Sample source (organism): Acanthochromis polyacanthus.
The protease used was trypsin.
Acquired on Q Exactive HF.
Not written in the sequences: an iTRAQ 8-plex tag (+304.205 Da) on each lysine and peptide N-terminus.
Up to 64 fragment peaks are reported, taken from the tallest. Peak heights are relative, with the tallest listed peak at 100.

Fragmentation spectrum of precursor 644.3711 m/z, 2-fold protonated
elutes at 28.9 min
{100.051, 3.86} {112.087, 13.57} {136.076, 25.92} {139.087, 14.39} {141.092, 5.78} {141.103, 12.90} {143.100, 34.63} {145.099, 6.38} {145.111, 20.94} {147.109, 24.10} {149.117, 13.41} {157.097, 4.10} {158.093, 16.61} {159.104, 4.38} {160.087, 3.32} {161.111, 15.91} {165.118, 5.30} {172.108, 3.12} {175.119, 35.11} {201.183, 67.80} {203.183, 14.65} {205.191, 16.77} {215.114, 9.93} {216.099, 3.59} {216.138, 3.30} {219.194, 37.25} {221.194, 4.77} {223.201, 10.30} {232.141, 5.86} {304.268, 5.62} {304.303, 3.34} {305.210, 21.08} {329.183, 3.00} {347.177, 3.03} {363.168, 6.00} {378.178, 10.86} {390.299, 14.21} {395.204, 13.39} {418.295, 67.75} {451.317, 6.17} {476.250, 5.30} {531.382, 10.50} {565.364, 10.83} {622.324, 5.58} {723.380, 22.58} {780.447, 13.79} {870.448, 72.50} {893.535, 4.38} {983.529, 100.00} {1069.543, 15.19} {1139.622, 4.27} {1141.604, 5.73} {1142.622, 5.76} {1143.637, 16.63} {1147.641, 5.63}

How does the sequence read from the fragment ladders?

The precursor sits at m/z 644.3711 with charge 2+, so the neutral mass is 1286.728 Da.

We read the y series from the C-terminus, starting from water plus a proton (19.018):
y1 175.119: +156.101 = R
y2 232.141: +57.022 = G
y3 395.204: +163.063 = Y
y5 622.324: +227.120 = maybe A + R, or L/I + N, or Q + V; order not shown
y6 723.380: +101.056 = T
y7 870.448: +147.068 = F
From the final y ion to the full peptide (MH+): 417.29 = L/I with the terminal +304.21

b ions read from the N-terminal end; the starting point is a proton (1.007):
b1 418.295: +417.288 = L/I with the terminal +304.21
b2 565.364: +147.069 = F
b4 780.447: +215.083 = maybe N + T, or Q + S; order not shown
b5 893.535: +113.088 = L/I
Spacing between the final b ion and MH+ minus water: 376.19 = an unresolved gap

Joining the ladders at b 780.447 and y 622.324: 114.03 = N

The peptide assignment is IFTNLYGR, for which the calculated mass is 1286.729 Da. The steps do not tell L from I, so the letters chosen there are not shown by the ladders.

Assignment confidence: near certain, 99%
Annotated peaks:
175.119	y1
232.141	y2
395.204	y3
622.324	y5
723.380	y6
870.448	y7
418.295	b1
565.364	b2
780.447	b4
893.535	b5
158.093	y1-NH3
215.114	y2-NH3
378.178	y3-NH3
390.299	a1
329.183	int. TNL
363.168	int. FTN
476.250	int. FTNL
112.087	immonium R-NH3
136.076	immonium Y
305.210	intact tag